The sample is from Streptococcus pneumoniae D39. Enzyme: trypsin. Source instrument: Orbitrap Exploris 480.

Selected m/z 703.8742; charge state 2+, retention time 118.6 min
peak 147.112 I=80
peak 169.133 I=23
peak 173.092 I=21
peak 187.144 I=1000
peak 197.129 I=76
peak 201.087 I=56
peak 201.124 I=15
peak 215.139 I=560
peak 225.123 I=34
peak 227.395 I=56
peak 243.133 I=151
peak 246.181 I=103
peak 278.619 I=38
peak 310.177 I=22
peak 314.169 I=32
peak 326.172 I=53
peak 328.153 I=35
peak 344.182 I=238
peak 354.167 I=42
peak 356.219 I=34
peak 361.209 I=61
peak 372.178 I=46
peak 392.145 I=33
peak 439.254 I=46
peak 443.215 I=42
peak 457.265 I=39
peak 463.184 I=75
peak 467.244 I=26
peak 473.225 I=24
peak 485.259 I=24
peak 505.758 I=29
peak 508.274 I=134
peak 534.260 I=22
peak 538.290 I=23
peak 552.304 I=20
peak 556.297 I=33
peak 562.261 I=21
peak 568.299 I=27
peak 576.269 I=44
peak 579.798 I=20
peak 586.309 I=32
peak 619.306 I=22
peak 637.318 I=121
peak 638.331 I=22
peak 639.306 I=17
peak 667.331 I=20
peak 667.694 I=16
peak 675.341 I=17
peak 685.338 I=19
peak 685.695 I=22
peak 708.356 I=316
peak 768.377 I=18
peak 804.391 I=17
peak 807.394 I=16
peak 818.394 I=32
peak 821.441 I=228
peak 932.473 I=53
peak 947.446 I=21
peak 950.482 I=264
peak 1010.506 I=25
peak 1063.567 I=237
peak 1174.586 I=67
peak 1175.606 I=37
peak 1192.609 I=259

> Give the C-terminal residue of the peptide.
Lysine (K).

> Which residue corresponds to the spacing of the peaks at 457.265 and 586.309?
The spacing comes out at 129.044. That corresponds to glutamate (E), residue mass 129.043.

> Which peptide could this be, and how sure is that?
TLELEIAEFDVK
Match probability: 0.90
Could also be: TLEIEIAEFDVK (prob. 0.05)
Leucine and isoleucine cannot be told apart here.

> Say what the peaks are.
y1+ (147.112), y2+ (246.181), y3+ (361.209), y4+ (508.274), y5+ (637.318), y6+ (708.356), y7+ (821.441), y8+ (950.482), y9+ (1063.567), y10+ (1192.609), b2+ (215.139), b3+ (344.182), b4+ (457.265), b5+ (586.309), y5-H2O+ (619.306), y8-H2O+ (932.473), b2-H2O+ (197.129), b3-H2O+ (326.172), b4-H2O+ (439.254), b5-H2O+ (568.299), a2+ (187.144), int(AE-CO) (173.092), int(AE) (201.087), int(LE-H2O) (225.123), int(LE) (243.133), int(EIA) (314.169), int(ELE-H2O) (354.167), int(LEL) (356.219), int(ELE) (372.178), int(EFD) (392.145), int(EIAE) (443.215), int(AEFD) (463.184), int(LELE) (485.259)